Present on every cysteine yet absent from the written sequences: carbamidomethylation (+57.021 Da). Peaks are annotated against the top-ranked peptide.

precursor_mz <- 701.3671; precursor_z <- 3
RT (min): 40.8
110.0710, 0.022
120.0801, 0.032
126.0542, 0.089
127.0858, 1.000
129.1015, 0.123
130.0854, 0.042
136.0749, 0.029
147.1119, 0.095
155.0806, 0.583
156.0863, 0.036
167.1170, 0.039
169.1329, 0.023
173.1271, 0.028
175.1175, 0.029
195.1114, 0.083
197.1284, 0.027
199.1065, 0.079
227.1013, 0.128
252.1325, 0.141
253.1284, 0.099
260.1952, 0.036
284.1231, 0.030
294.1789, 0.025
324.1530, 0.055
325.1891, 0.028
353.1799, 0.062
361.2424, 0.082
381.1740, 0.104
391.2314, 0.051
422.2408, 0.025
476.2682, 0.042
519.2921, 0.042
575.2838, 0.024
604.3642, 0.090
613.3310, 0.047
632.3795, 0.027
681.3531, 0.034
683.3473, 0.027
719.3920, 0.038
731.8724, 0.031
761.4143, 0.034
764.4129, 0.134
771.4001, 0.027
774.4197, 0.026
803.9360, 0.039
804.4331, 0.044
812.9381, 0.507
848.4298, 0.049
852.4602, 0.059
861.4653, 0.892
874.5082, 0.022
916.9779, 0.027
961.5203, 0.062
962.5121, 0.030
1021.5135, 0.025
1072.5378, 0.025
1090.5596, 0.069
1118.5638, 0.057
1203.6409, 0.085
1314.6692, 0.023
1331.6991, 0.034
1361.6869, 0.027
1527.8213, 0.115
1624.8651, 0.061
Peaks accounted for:
127.09	a2
861.47	y15++
155.08	b2
812.94	y14++
252.13	b3
764.41	y13++
227.10	int PE
129.10	y1-H2O
1527.82	y13
381.17	b4
147.11	y1
604.36	y5
1203.64	y10
195.11	int PP
361.24	y3
199.11	int PE-CO
1090.56	y9
353.18	a4
961.52	y8
1624.87	y14
852.46	y15-H2O++
324.15	int PPE
391.23	int PPPV
848.43	y7
804.43	y14-NH3++
519.29	int PPPVQ
476.27	y4
130.09	y1-NH3
167.12	int PP-CO
803.94	y14-H2O++
719.39	y6
260.20	y2
1331.70	y11
916.98	y16-H2O++
197.13	int PV
771.40	b8
1072.54	y9-H2O
294.18	int PPV
422.24	int PPVQ
575.28	b6
1314.67	y11-NH3
169.13	int PV-CO
Possible identities:
- GPPEPPPVQLELEDKDTLK - confident, 99%
Modified residues: none
Elemental formula: C94H152N22O32
Monoisotopic mass: 2101.0943 Da
Mass error: -7.0 ppm
Intensity explained: 87%
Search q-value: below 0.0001
Source protein: Probable ATP-dependent RNA helicase DHX37 (DHX37, Q8IY37)
Organism: Homo sapiens
Measured neutral mass: 2101.079 Da
Residues the ladder does not order: G1-P2, P7-V8

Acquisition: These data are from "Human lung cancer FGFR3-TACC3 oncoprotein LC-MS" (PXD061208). The sample was prepared from Homo sapiens. Sample conditions: strain: A549; material: cell lysate immunoprecipitate; extract: anti-FLAG immunoprecipitation. Protein cleavage by trypsin. Mass spectrometer Orbitrap Exploris 480, fragmentation HCD.